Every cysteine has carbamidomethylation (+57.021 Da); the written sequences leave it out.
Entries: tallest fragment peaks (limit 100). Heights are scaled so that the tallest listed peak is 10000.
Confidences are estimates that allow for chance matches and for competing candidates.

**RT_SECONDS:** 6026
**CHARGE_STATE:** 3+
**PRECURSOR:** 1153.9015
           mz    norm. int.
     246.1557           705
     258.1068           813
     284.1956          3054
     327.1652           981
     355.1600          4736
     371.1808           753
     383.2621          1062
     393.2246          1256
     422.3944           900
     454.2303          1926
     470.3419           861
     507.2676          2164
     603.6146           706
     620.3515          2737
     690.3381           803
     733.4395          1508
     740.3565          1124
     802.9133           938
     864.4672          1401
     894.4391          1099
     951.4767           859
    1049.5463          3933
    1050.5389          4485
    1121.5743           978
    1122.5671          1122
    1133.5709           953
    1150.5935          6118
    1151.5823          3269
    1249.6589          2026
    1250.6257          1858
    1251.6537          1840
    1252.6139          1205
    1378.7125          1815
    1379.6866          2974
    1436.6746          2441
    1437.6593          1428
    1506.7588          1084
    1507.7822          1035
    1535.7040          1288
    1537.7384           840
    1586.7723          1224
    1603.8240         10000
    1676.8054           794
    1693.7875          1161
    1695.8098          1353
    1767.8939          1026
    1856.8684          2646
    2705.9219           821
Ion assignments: 246.1557 (y2 +AR), 393.2246 (y3 +F), 507.2676 (y4 +N), 620.3515 (y5 +L), 733.4395 (y6 +L), 864.4672 (y7 +M), 1049.5463 (y9 +GQ), 1150.5935 (y10 +T), 1249.6589 (y11 +V), 1378.7125 (y12 +E), 1506.7588 (y13 +Q), 1603.8240 (y14 +P), 284.1956 (b3 +AIV), 383.2621 (b4 +V), 894.4391 (b9), 951.4767 (b10 +G), 1050.5389 (b11 +V), 1121.5743 (b12 +A), 1250.6257 (b13 +E), 1379.6866 (b14 +E), 690.3381 (b14++), 1436.6746 (b15 +G), 1856.8684 (b19), 1133.5709 (y10-NH3), 1586.7723 (y14-NH3), 258.1068 (int QE), 355.1600 (int PQE), 454.2303 (int PQEV)
Proposed peptides:
1. AIVVMGADHGVAEEGVSAYPQEVTGQMLLNFAR	99%
PTMs: none; Mass error: -3.9 ppm; Intensity explained: 74%; Cleavages seen: 21 of 32; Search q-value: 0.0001; Organism: Nitrospira moscoviensis

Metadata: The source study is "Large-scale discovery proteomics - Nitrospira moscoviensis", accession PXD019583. The sample derives from Nitrospira moscoviensis. The sample: run type: fraction series; strain: M-1; genome: NZ_CP011801.1; material: cells; medium: NOB mineral salts medium with nitrite; setting: membrane bioreactor, steady state; extract: soluble protein fraction, high pH reversed-phase fractionated; fraction: high pH fraction 7. The protease here was trypsin. The experiment used Q Exactive as its mass spectrometer.